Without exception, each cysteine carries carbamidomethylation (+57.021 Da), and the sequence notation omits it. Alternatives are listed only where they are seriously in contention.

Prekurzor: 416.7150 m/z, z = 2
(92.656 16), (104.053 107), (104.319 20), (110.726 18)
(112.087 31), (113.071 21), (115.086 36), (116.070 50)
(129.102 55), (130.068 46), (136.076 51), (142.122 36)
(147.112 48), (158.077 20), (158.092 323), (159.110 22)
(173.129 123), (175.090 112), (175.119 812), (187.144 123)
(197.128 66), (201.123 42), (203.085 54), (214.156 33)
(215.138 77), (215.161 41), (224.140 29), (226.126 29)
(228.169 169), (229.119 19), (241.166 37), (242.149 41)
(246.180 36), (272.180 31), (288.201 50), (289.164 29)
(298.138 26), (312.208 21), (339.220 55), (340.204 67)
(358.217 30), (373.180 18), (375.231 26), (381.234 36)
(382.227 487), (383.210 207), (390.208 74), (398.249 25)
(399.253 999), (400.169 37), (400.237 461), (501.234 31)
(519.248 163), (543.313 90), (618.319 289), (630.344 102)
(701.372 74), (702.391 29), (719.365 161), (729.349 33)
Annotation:
| m/z | ion |
|---|---|
| 147.112 | y1 +K |
| 246.180 | y2 +V |
| 543.313 | y5 +PAE |
| 630.344 | y6 +S |
| 701.372 | y7 +A |
| 203.085 | b2 +MA |
| 129.102 | y1-H2O |
| 228.169 | y2-H2O |
| 175.090 | a2 |
| 104.053 | Imm-M |
Sequence: MASPAEVK (90%)
Chemical formula: C35H61N9O12S; Monoisotopic mass: 831.4160 Da; Precursor mass error: -0.7 ppm; Explained intensity: 13%; Bond coverage: 5 of 7; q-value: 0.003; Protein's organism: Equus caballus; Measured neutral mass: 831.415 Da

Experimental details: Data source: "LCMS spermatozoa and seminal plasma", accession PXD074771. The material is from Equus caballus. Ejaculates separated into seminal plasma and sperm pellet; proteins digested and analysed by Vanquish nanoLC with Orbitrap Exploris 240 in DDA mode; Sequest HT search against horse UniProt proteome, 1% FDR. Experimental condition: material: seminal plasma. The protease used was trypsin. Fragmentation = HCD.